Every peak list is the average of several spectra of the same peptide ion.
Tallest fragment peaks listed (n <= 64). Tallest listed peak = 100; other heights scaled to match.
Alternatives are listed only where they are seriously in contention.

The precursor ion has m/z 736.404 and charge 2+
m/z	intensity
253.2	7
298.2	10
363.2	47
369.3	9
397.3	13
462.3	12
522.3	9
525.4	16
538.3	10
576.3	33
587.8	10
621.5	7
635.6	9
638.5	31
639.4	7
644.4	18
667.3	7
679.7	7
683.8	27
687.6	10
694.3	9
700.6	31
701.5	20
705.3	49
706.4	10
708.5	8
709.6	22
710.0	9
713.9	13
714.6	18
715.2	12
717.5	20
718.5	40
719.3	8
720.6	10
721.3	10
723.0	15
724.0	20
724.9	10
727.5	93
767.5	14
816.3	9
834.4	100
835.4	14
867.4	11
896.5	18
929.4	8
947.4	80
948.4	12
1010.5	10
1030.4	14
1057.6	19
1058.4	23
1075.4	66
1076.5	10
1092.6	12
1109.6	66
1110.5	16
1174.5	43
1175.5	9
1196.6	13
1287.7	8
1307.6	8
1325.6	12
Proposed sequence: LAIVQLEENVSEK
Probability: 99%
Modifications: none | Calculated mass: 1470.7930 Da | Matched intensity: 68% | Source protein: Putative aminopeptidase C13A11.05 (SPAC13A11.05, Q09735) | Position in protein: 78-90 | Taxon: Schizosaccharomyces pombe | Residues whose order the peaks leave open: none
Marked peaks:
298.2,b3+
363.2,y3+
369.3,a4+
397.3,b4+
462.3,y4+
525.4,b5+
538.3,y9++
576.3,y5+
587.8,y10++
621.5,b6-NH3+
638.5,b6+
639.4,b6+ 13C
644.4,y11++
679.7,y12++
705.3,y6+
706.4,y6+ 13C
727.5,precursor-H2O++
767.5,b7+
834.4,y7+
835.4,y7+ 13C
896.5,b8+
929.4,y8-H2O+
947.4,y8+
948.4,y8+ 13C
1010.5,b9+
1075.4,y9+
1076.5,y9+ 13C
1092.6,b10-NH3+
1109.6,b10+
1110.5,b10+ 13C
1174.5,y10+
1175.5,y10+ 13C
1196.6,b11+
1287.7,y11+
1307.6,b12-H2O+
1325.6,b12+

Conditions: Taxonomy: Schizosaccharomyces pombe. The method of fragmentation was CID. Expect fragment mass errors of up to 0.5 m/z.